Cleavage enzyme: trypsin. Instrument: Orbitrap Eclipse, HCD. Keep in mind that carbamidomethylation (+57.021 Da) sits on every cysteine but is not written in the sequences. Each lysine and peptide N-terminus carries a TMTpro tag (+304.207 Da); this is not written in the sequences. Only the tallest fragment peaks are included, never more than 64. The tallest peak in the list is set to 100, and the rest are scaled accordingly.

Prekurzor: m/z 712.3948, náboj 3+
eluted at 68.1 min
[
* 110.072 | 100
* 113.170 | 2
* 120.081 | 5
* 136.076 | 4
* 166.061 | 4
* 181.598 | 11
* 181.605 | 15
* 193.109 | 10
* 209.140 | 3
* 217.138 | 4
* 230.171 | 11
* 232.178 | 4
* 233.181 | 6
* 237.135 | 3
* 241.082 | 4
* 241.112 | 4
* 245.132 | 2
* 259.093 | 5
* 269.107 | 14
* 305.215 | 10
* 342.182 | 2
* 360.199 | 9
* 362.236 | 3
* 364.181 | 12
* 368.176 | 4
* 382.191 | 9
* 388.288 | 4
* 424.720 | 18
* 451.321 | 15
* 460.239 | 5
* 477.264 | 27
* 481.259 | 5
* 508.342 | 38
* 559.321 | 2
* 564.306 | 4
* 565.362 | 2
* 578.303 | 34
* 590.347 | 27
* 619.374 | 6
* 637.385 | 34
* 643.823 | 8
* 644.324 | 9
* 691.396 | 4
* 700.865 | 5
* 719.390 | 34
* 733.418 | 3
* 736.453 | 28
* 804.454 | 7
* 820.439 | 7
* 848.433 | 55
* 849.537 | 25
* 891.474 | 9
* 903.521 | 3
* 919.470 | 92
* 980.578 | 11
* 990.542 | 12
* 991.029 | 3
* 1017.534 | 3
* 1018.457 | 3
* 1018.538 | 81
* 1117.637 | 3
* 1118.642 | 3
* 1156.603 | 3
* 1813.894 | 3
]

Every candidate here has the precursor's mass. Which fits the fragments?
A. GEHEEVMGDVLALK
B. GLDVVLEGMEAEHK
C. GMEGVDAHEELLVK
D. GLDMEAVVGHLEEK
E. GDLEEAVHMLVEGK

Best fit: E
Series b and y, matched ions: 2 for A, 3 for B, 2 for C, 3 for D and 17 for E.

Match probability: 99%
Identified fragments:
- imm. H, 110.072
- int VH-CO, 209.140
- int ML-CO, 217.138
- int VH, 237.135
- int EE-H2O, 241.082
- int HM-CO, 241.112
- int ML, 245.132
- int EE, 259.093
- int HM, 269.107
- whole tag, 305.215
- b1, 362.236
- int VHM, 368.176
- int HML, 382.191
- y1, 451.321
- b2, 477.264
- int VHML, 481.259
- y2, 508.342
- y7 2+, 559.321
- b8 2+, 578.303
- b3, 590.347
- y3-H2O, 619.374
- y3, 637.385
- b9 2+, 643.823
- b9 2+ 13C, 644.324
- a4, 691.396
- b4, 719.390
- y4, 736.453
- a5, 820.439
- b5, 848.433
- y5, 849.537
- a6, 891.474
- b6, 919.470
- y6, 980.578
- a7, 990.542
- b7, 1018.538
- y7, 1117.637
- y7 13C, 1118.642